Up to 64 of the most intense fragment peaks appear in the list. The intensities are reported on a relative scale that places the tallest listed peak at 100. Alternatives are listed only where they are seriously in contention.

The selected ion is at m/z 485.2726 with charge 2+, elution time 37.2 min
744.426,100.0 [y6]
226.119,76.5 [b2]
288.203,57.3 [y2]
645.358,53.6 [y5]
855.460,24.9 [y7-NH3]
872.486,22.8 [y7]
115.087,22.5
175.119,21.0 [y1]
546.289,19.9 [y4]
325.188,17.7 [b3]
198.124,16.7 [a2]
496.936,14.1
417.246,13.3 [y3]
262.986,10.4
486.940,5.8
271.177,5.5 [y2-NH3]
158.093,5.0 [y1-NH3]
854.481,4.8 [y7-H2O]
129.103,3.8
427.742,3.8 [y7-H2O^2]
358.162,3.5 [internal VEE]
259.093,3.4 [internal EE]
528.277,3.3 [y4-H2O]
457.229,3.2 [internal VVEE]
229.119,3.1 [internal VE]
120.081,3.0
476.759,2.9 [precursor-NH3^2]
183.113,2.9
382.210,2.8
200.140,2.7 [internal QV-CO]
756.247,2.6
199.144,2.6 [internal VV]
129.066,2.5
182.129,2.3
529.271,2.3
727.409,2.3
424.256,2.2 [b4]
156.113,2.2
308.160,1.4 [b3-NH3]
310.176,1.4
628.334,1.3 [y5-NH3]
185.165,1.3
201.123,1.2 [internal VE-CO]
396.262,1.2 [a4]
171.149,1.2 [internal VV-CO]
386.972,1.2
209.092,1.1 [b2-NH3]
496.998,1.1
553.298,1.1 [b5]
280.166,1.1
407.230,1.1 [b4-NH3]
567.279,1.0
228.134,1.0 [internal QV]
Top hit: PQVVEEIR
ID confidence: high, 98%
Modifications: none
Precursor error: +1.6 ppm
Explained intensity: 85%
Bonds covered: 7 of 7
Observed mass: 968.531 Da
Order taken from the database: none

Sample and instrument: Source organism: Homo sapiens. Fragmented by HCD.